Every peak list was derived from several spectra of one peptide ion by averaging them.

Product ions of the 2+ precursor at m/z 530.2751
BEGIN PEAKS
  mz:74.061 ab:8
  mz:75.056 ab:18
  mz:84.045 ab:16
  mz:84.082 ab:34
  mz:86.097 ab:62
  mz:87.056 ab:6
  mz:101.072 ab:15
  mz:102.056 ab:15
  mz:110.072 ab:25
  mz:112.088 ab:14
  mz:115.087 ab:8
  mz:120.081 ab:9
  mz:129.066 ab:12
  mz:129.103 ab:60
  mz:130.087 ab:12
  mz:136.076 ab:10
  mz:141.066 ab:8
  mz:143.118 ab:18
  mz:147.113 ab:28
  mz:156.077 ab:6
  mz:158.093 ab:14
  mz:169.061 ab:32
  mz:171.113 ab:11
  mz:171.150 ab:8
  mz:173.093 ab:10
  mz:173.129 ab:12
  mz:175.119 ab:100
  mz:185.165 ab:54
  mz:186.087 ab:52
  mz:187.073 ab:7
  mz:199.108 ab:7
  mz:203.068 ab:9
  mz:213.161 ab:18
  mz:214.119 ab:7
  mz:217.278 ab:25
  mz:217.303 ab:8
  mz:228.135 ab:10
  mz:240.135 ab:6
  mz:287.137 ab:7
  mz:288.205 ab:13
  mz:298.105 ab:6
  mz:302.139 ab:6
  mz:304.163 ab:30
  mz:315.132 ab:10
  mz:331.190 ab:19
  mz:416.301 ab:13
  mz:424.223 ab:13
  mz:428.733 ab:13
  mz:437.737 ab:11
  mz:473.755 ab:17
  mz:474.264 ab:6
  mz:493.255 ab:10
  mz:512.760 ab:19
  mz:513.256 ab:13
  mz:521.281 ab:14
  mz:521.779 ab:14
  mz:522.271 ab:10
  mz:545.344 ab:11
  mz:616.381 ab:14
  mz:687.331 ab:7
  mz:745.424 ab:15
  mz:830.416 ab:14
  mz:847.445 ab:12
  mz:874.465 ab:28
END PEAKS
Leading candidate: GQEEAEKLR [99%]
Mods: none | Chemical formula: C43H74N14O17 | Monoisotopic mass: 1058.5356 Da | Share of listed intensity explained: 45% | Bonds covered: 7 of 8 | Stretches of unproven order: G1-Q2
Identified fragments: 175.119: y1; 86.097: imm L/I; 186.087: b2; 84.082: imm K-NH3; 169.061: b2-NH3; 874.465: y7; 84.045: imm E-H2O; 745.424: y6; 102.056: imm E; 101.072: imm Q; 616.381: y5; 112.088: imm R-NH3; 158.093: a2; 288.205: y2; 428.733: y7-H2O²⁺; 416.301: y3; 437.737: y7²⁺; 545.344: y4; 493.255: y8-NH3²⁺; 315.132: b3; 287.137: a3; 298.105: b3-NH3

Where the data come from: The sample analysed here came from Escherichia coli. Fragmented by HCD.